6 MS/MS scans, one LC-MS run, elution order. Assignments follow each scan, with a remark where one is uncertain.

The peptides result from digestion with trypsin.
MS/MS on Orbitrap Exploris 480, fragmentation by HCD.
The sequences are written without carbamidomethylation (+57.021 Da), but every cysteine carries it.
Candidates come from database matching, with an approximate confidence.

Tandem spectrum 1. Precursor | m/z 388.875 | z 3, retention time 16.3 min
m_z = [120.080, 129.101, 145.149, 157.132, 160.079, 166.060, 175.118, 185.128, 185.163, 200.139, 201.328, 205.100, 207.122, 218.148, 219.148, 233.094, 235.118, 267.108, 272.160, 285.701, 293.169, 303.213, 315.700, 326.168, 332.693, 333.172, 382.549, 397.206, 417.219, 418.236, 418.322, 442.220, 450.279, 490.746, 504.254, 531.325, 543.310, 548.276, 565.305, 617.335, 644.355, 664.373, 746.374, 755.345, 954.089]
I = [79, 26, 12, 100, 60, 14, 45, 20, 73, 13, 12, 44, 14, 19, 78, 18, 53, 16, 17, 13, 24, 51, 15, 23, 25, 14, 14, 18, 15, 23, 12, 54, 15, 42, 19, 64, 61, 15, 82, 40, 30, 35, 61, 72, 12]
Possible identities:
#1 ALPHELSGGQR (confidence 99%)
Chemical formula: C49H81N17O16 | Residues the ladder does not order: A1-L2, G8-Q10
Peaks accounted for: 157.132 [a2]; 175.118 [y1]; 185.128 [b2]; 417.219 [y4]; 442.220 [y8(2+)]; 490.746 [y9(2+)]; 504.254 [y5]; 548.276 [b5]; 617.335 [y6]; 746.374 [y7]

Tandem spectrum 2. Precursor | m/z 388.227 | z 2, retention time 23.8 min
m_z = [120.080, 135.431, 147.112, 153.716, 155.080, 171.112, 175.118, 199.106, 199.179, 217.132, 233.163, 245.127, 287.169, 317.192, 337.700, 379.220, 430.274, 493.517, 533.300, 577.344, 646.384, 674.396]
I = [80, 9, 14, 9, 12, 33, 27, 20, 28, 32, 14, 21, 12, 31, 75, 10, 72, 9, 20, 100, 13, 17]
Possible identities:
#1 TPFLAAR (confidence 90%)
Chemical formula: C36H58N10O9 | Residues the ladder does not order: none
Peaks accounted for: 120.080 [imm(F)]; 171.112 [a2]; 175.118 [y1]; 199.106 [b2]; 217.132 [int. PF-CO]; 245.127 [int. PF]; 317.192 [y3]; 337.700 [y6(2+)]; 379.220 [precursor-H2O(2+)]; 430.274 [y4]; 577.344 [y5]; 674.396 [y6]

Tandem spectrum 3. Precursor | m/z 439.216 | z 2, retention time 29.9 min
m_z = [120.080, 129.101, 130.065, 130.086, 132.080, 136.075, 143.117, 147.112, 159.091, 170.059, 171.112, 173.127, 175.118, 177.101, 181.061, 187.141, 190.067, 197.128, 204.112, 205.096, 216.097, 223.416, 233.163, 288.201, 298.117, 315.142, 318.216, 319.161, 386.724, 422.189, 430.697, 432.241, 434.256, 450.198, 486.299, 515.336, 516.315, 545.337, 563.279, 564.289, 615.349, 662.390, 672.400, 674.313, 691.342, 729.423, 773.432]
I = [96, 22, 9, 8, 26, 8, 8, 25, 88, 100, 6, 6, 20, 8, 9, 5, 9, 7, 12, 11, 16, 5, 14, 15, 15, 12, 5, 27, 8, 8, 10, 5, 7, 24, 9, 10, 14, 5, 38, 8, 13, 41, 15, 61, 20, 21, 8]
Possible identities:
#1 WQLMGDK (confidence 90%)
Chemical formula: C39H60N10O11S | Residues the ladder does not order: G5-D6
Peaks accounted for: 129.101 [y1-H2O]; 130.086 [y1-NH3]; 147.112 [y1]; 159.091 [imm(W)]; 298.117 [b2-NH3]; 315.142 [b2]; 319.161 [y3]; 430.697 [precursor-NH3(2+)]; 450.198 [y4]; 563.279 [y5]; 674.313 [y6-NH3]; 691.342 [y6]

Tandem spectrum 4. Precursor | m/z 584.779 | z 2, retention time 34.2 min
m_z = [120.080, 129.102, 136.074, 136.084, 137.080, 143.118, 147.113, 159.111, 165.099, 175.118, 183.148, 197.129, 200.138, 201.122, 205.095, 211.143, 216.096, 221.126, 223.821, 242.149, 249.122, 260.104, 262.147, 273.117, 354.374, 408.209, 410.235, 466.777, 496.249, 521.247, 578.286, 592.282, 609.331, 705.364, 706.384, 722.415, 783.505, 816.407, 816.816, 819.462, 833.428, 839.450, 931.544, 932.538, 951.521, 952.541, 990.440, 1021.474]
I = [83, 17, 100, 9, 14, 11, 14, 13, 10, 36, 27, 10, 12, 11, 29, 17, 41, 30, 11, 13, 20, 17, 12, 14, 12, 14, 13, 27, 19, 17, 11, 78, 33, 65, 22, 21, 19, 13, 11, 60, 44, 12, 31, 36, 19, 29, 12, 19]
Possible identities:
#1 FGMQLAQMSR (confidence 90%)
Chemical formula: C49H81N15O14S2 | Residues the ladder does not order: Q7-M8
Peaks accounted for: 120.080 [imm(F)]; 175.118 [y1]; 205.095 [b2]; 262.147 [y2]; 408.209 [y7-H2O(2+)]; 521.247 [y4]; 592.282 [y5]; 705.364 [y6]; 816.407 [y7-NH3]; 833.428 [y7]; 1021.474 [y9]

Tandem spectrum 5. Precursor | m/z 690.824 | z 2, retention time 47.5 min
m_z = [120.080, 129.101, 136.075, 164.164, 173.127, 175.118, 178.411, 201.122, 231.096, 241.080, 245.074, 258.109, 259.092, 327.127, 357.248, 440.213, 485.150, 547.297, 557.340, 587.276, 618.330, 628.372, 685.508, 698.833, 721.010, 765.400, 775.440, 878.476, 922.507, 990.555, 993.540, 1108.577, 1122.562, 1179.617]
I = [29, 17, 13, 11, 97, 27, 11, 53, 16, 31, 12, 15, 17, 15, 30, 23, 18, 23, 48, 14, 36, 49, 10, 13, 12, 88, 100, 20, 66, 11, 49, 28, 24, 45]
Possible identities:
#1 EEEDIFASVWR (confidence 98%)
Chemical formula: C62H89N15O21 | Residues the ladder does not order: E3-D4, S8-W10
Peaks accounted for: 120.080 [imm(F)]; 175.118 [y1]; 231.096 [a2]; 241.080 [b2-H2O]; 259.092 [b2]; 485.150 [b4-H2O]; 547.297 [y4]; 618.330 [y5]; 765.400 [y6]; 878.476 [y7]; 1122.562 [y9]

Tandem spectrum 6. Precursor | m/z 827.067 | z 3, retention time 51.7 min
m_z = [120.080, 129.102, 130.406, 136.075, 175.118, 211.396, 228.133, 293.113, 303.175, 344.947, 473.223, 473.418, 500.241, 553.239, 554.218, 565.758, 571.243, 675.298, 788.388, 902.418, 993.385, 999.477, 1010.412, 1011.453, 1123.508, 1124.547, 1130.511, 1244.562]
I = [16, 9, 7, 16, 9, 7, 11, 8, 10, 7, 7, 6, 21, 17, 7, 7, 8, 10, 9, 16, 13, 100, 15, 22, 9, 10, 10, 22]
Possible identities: no peptide assigned